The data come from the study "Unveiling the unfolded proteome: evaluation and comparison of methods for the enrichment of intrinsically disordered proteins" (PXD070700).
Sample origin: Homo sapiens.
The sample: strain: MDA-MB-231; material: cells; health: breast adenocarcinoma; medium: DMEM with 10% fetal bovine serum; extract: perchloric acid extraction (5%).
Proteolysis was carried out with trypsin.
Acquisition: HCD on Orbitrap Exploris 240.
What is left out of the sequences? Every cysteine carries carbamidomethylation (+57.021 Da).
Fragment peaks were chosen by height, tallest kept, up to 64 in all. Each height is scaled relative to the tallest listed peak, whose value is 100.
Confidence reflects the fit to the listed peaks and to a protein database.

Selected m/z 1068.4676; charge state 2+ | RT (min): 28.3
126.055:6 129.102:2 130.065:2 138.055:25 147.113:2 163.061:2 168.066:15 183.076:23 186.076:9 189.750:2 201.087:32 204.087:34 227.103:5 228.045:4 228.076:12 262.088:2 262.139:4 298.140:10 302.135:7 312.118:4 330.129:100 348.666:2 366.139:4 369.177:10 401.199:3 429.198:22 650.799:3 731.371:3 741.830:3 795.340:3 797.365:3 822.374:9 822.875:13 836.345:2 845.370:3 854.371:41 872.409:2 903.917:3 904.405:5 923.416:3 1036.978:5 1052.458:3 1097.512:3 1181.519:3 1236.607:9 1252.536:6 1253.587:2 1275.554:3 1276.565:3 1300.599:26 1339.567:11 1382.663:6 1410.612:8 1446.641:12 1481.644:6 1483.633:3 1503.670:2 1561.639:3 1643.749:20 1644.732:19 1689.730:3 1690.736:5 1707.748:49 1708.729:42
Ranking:
#1 (ac)-SAEVPEAASAEEQKEM(ox)EDK [99%]
Chemical formula: C86H138N22O39S
Mass error: -0.3 ppm
Matched intensity: 58%
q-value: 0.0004
Stretches of unproven order: S1-A2, P5-E6, A10-E11, Q13-E17
Marked peaks:
- 330.129: b3
- 1707.748: y15
- 854.371: y15++
- 201.087: b2
- 183.076: b2-H2O
- 429.198: b4
- 1643.749: y15-CH4SO
- 822.875: y15-CH4SO++ iso1
- 1339.567: y11
- 369.177: int(PEAA)
- 298.140: int(PEA)
- 822.374: y15-CH4SO++
- 1410.612: y12
- 302.135: a3
- 1252.536: y10
- 1481.644: y13
- 227.103: int(PE)
- 1690.736: y15-H2O iso1
- 312.118: b3-H2O
- 262.139: y2
- 923.416: y7
- 1052.458: y8
- 1689.730: y15-H2O
- 797.365: b8
- 845.370: y15-H2O++
- 129.102: y1-H2O
- 147.113: y1